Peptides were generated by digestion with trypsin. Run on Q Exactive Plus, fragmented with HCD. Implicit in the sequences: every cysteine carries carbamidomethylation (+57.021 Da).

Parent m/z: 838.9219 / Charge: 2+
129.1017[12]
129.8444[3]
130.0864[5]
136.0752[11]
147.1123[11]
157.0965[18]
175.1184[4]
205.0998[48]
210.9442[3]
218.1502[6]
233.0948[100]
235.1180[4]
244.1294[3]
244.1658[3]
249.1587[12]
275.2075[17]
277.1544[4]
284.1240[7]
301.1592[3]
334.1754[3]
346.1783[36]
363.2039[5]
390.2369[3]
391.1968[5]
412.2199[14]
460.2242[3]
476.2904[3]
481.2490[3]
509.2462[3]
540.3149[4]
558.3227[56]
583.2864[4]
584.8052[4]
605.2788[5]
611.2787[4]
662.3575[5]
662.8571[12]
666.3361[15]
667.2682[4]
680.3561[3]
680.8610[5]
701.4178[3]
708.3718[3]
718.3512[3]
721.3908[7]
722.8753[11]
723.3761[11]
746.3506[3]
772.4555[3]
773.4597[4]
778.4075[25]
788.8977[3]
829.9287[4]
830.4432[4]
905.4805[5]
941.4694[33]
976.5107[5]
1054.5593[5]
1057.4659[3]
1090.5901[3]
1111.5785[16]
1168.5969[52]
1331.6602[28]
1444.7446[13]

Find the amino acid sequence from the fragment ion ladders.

The precursor ion at m/z 838.9219 carries charge 2+, so its neutral mass is 1675.829 Da.

y series read C-terminus first; origin at water plus a proton (19.018):
y1 147.1123: +128.0945 = K
y2 275.2075: +128.0952 = K
y3 390.2369: +115.0294 = D
y5 558.3227: +168.0858 = a mass that would fit A + P
y6 721.3908: +163.0681 = Y
y7 778.4075: +57.0167 = G
y8 941.4694: +163.0619 = Y
y9 1054.5593: +113.0899 = L/I
y10 1111.5785: +57.0192 = G
y11 1168.5969: +57.0184 = G
y12 1331.6602: +163.0633 = Y
y13 1444.7446: +113.0844 = L/I
Taking the last y ion from MH+ leaves 232.09 = a mass that would fit M + T

Beginning at a proton (1.007), read the b ions from the N-terminus:
b2 233.0948: +232.0875 = a mass that would fit M + T
b3 346.1783: +113.0835 = L/I
b4 509.2462: +163.0679 = Y

That gives [gap 232.0875]LYGGLYGY[gap 168.0858]DKK; these steps do not settle the rest. L stands for leucine or isoleucine, which have the same mass.

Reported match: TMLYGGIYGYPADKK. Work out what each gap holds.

TM accounts for the 232.0875 gap (calc. 232.088).
PA accounts for the 168.0858 gap (calc. 168.090).
Total: 1675.828 Da calculated, 1675.829 Da from the precursor.

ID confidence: near certain
Peak identities: 233.09 [b2+] | 558.32 [y5+] | 1168.60 [y11+] | 205.10 [a2+] | 346.18 [b3+] | 941.47 [y8+] | 1331.66 [y12+] | 778.41 [y7+] | 275.21 [y2+] | 1111.58 [y10+] | 666.34 [y12++] | 412.22 [internal PADK] | 1444.74 [y13+] | 249.16 [internal LY-CO] | 129.10 [y1-H2O+] | 136.08 [imm Y] | 723.38 [y13++ 13C] | 147.11 [y1+] | 722.88 [y13++] | 284.12 [internal PAD] | 721.39 [y6+] | 391.20 [internal LYGG] | 130.09 [y1-NH3+] | 605.28 [b6-H2O+] | 1054.56 [y9+] | 277.15 [internal LY] | 584.81 [y11++] | 540.31 [y5-H2O+] | 509.25 [b4+] | 334.18 [internal LYG] | 244.13 [internal DK] | 481.25 [a4+] | 718.35 [b7-H2O+] | 390.24 [y3+]